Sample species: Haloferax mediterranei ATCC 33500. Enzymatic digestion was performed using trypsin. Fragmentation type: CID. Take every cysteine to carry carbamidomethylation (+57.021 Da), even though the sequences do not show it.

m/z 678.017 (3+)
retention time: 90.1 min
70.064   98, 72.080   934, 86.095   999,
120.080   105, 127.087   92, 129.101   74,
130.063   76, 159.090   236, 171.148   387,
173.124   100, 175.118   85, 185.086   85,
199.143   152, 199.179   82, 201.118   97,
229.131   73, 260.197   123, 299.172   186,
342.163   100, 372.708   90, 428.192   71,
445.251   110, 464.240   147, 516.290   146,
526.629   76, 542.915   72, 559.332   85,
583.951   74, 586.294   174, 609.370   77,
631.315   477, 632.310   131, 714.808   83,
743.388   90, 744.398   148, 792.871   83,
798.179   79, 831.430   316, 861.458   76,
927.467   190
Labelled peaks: 175.118: y1 +R, 445.251: y4 +NVG, 516.290: y5 +A, 631.315: y6 +D, 744.398: y7 +I, 372.708: y7²⁺, 831.430: y8 +S, 586.294: y11²⁺ +PGW, 299.172: b3 +LAN, 559.332: b5 +LF, 861.458: b9, 428.192: PGWS internal, 70.064: imm. P, 72.080: imm. V, 86.095: imm. L/I, 120.080: imm. F, 159.090: imm. W
Sequences that fit:
1) LANLFGGSTPGWSIDANVGR, strong
Modifications: none; Intensity explained: 63%; Protein: Dimethyl sulfoxide reductase (dmsA, I3R6N6); Protein's organism: Haloferax mediterranei; Precursor neutral mass: 2031.029 Da; Order not shown by the fragments: L1-N3, L4-F5, G6-T9, P10-W12, N17-G19